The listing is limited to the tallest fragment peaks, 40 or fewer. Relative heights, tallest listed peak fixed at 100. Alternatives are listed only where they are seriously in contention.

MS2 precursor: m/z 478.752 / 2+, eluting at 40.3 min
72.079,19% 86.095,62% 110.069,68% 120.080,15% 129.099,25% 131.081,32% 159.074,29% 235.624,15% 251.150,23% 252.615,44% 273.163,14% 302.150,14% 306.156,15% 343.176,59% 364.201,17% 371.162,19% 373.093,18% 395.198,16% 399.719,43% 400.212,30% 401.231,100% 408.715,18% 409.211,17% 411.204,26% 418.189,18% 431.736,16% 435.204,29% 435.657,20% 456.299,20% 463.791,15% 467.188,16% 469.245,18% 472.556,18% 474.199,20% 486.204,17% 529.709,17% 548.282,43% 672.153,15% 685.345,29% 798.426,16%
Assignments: 306.16 y2 +MR, 435.20 y3 +E, 548.28 y4 +L, 685.35 y5 +H, 343.18 y5++, 798.43 y6 +L, 399.72 y6++, 159.07 b2 +SA, 409.21 b4 +LH, 131.08 a2, 251.15 int. LH, 86.10 imm L/I, 110.07 imm H
Sequences that fit:
* SALHLEMR	very high, 98%
Mods: none
Chemical formula: C40H69N13O12S
Calculated monoisotopic mass: 955.4909 Da
Bonds covered: 5 of 7
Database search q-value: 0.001
Taxon: Haloferax mediterranei
Precursor neutral mass: 955.489 Da
Cleavage: one end was not made by the enzyme

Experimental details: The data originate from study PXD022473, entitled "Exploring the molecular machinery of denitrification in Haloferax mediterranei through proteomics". Species sampled: Haloferax mediterranei ATCC 33500. The sample: strain: R-4 (ATCC 33500); material: membrane fraction (detergent micelles); genotype: wild type; treatment: anaerobic with 50 mM nitrate (denitrifying); time: 6 days anaerobic incubation; medium: 20% salt water with 0.5% yeast extract; extract: Triton X-100 solubilised membrane proteins; method: reversed-phase peptide LC, positive ESI QTOF, Auto MS/MS. Protease: trypsin. Ion dissociation was performed by CID.